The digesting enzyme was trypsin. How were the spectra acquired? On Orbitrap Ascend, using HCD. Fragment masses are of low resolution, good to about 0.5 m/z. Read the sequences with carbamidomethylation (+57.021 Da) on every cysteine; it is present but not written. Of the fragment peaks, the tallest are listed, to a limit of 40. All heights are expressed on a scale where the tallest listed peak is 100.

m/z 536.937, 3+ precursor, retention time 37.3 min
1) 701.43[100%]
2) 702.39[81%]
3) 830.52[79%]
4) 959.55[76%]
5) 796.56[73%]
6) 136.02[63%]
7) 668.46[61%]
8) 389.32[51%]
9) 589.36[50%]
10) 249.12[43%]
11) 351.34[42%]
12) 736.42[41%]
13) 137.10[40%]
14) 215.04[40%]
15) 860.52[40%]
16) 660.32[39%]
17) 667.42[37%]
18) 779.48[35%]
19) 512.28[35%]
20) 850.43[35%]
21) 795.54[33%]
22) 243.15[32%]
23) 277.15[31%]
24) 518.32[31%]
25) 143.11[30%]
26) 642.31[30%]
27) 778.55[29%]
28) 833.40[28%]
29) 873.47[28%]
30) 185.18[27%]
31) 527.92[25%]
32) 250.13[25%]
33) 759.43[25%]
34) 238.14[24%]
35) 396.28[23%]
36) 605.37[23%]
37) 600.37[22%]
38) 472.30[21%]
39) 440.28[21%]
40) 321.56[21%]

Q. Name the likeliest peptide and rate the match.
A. K(+8)HPDSSVNFAEFSK(+8)
Estimated probability: 99%
Other candidates: none close

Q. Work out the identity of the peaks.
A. 389.32 (y3); 518.32 (y4); 589.36 (y5); 642.31 (b6-H2O); 660.32 (b6); 668.46 (y12++); 736.42 (y6); 759.43 (b7); 833.40 (y7-NH3); 850.43 (y7); 873.47 (b8)

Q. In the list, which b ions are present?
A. b6, b7 and b8.

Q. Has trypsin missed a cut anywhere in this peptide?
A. The peptide contains none.

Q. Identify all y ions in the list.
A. y3, y4, y5, y6, y7 and y12.

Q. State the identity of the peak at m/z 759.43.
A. That peak, m/z 759.43, is b7: the first 7 residues (KHPDSSV), charge 1+.